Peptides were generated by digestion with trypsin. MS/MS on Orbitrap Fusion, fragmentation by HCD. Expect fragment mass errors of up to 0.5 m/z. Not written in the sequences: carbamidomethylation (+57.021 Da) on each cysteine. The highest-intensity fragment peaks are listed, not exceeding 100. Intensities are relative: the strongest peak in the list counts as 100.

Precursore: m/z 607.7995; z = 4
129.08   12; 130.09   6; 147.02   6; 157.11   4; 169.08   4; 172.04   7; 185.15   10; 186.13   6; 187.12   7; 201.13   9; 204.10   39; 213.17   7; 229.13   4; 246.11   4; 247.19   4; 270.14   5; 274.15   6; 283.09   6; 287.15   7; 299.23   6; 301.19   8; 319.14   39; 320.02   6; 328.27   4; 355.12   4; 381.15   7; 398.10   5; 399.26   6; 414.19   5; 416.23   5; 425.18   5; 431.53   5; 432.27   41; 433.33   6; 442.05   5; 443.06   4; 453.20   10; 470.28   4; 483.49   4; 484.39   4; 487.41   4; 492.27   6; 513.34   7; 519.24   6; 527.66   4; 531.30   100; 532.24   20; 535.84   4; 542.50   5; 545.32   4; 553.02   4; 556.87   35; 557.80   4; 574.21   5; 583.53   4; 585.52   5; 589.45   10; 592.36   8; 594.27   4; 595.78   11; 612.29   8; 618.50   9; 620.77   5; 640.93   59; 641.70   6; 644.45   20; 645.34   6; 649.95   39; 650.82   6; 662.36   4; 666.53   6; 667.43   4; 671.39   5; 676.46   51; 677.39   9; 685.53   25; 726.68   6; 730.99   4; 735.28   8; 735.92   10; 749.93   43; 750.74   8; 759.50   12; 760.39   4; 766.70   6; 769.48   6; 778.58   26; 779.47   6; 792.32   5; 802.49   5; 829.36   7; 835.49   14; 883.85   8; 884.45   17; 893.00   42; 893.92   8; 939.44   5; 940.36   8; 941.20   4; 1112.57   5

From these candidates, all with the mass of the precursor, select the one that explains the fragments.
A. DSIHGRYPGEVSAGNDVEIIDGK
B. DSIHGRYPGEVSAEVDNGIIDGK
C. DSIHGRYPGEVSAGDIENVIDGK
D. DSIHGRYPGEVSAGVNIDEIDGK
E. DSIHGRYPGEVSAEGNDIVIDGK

E
Compare the matched b and y ions: 17 for A, 18 for B, 17 for C, 15 for D and 22 for E.

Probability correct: 99%
Explained peaks: {"y1": 147.02, "y2": 204.10, "y3": 319.14, "y4": 432.27, "y5": 531.30, "y6": 644.45, "y7": 759.50, "b4": 453.20, "b7": 829.36, "b10++": 556.87, "b12++": 649.95, "b13++": 685.53, "b14++": 749.93, "b15++": 778.58, "b16++": 835.49, "b17++": 893.00, "b17+++": 595.78, "y1-H2O": 129.08, "y2-NH3": 187.12, "y3-H2O": 301.19, "y4-H2O": 414.19, "y5-H2O": 513.34, "b13-H2O++": 676.46, "y4 iso1": 433.33, "y5 iso1": 532.24, "y6 iso1": 645.34, "y7 iso1": 760.39}